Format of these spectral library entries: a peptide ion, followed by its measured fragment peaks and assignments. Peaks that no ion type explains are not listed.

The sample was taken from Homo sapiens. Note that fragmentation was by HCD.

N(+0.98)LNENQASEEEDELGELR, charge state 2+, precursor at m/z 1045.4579
171.112 12 int(LG)
175.119 50 y(1)
201.123 43 a(2)
216.098 8 int(NE-CO)
226.081 12 int(NE-H2O)
229.116 11 b(2)
244.092 17 int(NE)
288.202 33 y(2)
343.158 16 b(3)
417.244 11 y(3)
472.206 15 b(4)
474.265 42 y(4)
486.196 10 int(NENQ)
587.350 35 y(5)
697.274 10 b(6)-NH3
716.391 35 y(6)
831.422 37 y(7)
942.460 9 y(8)-H2O
960.461 18 y(8)
1089.513 48 y(9)
1218.540 34 y(10)
1305.581 100 y(11)
1376.618 90 y(12)
Conf.: good, 90%
Competing matches: NLN(+0.98)ENQASEEEDELGELR, speculative, 10%